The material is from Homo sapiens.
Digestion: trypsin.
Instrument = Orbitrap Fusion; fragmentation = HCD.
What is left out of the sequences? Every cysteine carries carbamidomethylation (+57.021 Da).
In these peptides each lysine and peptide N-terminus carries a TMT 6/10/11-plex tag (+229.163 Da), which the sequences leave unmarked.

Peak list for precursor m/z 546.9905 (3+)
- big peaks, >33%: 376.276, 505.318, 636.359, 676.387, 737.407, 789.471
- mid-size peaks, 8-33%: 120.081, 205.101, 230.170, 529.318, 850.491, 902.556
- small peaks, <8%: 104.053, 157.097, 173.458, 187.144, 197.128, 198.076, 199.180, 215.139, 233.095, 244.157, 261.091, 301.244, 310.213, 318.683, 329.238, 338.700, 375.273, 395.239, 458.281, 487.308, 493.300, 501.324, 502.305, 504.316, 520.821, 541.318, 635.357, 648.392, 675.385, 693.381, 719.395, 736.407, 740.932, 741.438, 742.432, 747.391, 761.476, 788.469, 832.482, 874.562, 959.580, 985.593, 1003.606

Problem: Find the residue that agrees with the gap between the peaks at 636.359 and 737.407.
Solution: A difference of 101.048 is observed; it matches threonine (T), residue mass 101.048.

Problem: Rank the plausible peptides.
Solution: VEAFLITMEK
Match confidence: high

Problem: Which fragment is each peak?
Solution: 789.471 b5; 676.387 b4; 505.318 y2; 737.407 y4; 636.359 y3; 376.276 y1; 529.318 b3; 902.556 b6; 205.101 internal-TM-CO; 120.081 F immonium; 230.170 whole tag; 850.491 y5; 985.593 b7-H2O; 648.392 a4; 458.281 b2; 761.476 a5; 104.053 M immonium; 487.308 y2-H2O; 233.095 internal-TM; 1003.606 b7; 215.139 internal-IT; 719.395 y4-H2O; 197.128 internal-IT-H2O; 329.238 b1; 832.482 y5-H2O; 318.683 y3^2; 187.144 internal-IT-CO; 501.324 a3; 301.244 a1; 874.562 a6; 244.157 y2-H2O^2; 541.318 precursor-NH3^3; 261.091 internal-ME

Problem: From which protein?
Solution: Insulin-degrading enzyme (IDE, P14735), residues 863 to 872.

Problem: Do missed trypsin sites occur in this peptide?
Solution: None.

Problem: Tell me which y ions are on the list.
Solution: y1, y2, y3, y4 and y5.